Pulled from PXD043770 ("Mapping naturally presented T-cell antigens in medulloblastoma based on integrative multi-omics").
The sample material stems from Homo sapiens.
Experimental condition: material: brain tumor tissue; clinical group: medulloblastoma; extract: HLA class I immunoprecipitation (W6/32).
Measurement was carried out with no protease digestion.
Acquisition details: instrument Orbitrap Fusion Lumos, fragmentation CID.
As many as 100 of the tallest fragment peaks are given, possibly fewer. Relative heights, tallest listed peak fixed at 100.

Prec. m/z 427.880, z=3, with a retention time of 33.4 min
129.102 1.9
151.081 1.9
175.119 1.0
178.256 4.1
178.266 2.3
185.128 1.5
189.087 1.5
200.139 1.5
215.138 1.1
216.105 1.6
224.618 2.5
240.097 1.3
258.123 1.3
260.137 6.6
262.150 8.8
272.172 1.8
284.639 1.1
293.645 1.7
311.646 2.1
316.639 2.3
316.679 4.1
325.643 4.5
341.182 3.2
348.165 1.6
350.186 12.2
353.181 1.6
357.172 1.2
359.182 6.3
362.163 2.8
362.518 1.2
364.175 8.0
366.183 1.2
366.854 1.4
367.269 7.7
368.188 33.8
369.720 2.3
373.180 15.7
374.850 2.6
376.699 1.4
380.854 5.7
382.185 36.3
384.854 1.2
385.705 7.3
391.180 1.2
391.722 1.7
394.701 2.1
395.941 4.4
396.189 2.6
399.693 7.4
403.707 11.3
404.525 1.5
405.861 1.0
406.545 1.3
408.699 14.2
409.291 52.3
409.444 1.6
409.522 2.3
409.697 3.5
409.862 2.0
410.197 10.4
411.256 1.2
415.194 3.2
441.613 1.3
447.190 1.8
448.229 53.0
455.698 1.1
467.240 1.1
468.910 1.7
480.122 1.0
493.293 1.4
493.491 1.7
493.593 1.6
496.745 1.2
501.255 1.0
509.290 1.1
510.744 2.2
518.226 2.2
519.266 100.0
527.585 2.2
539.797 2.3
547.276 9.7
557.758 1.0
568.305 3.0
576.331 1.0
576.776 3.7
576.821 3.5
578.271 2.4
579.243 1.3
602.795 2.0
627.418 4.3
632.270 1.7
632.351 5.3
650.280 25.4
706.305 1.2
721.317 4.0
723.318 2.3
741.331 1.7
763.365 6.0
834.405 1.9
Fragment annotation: y4 = 519.27; y3 = 448.23; b7++ = 382.19; b6 = 650.28; b7-H2O++ = 373.18; b8-H2O++ = 408.70; y2 = 262.15; y4++ = 260.14; b7 = 763.37; y5 = 632.35; b6++ = 325.64; y5++ = 316.68; y3++ = 224.62; b6-H2O++ = 316.64; b9++ = 510.74; b8 = 834.41; b6-H2O = 632.27; y3-NH3++ = 216.11; ST internal = 189.09; AK internal = 200.14; LA internal = 185.13; AW internal = 258.12; precursor-CH4SO+++ = 406.55; TL internal = 215.14; y4-H2O = 501.26; y1 = 175.12
Possible peptides:
- M[Oxidation]DAKSTLAWSR, probability 75%
Observed mass: 1280.618 Da